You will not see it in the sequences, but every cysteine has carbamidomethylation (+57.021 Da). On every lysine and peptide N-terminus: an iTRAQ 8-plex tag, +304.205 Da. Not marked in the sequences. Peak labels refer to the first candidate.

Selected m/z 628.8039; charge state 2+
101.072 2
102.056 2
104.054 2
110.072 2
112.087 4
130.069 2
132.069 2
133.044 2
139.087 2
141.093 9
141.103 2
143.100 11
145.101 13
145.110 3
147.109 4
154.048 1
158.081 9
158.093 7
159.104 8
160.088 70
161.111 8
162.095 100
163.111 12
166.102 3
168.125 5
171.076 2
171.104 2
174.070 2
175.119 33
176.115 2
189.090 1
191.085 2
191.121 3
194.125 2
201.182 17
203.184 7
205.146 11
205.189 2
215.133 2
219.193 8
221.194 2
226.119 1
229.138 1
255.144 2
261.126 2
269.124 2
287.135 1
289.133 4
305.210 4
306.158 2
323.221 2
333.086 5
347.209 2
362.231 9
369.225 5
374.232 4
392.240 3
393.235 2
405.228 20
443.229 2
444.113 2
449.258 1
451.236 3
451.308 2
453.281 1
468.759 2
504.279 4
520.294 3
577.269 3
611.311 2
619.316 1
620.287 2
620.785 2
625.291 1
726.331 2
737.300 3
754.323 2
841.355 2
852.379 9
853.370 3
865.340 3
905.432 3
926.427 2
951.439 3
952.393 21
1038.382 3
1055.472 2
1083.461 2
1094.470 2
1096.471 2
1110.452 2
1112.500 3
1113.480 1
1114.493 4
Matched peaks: 175.119 [y1 +R], 306.158 [y2 +M], 405.228 [y3 +V], 577.269 [y5 +GD], 737.300 [y6 +C], 392.240 [b1 +S], 520.294 [b2 +Q], 852.379 [b5 +CGD], 951.439 [b6 +V], 158.093 [y1-NH3], 289.133 [y2-NH3], 620.287 [p-NH3^2+], 104.054 [Imm-M], 112.087 [Imm-R-NH3], 133.044 [Imm-C(cam)], 305.210 [intact tag], 620.785 [p-NH3^2+ M+1]
First choice: SQCGDVMR, 0.98
Modifications: only the fixed ones
Elemental formula: C42[13C]7H85N16[15N]O17S2
Theoretical neutral mass: 1255.5956 Da
Error: -1.9 ppm
Explained intensity: 19%
Backbone bonds with an ion: 6 of 7
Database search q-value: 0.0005
Termini: one end was not made by the enzyme

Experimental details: Sample organism: Homo sapiens. Conditions of this sample: material: uterosacral ligament connective tissue. Protease for the digest: trypsin. Instrument: Q Exactive.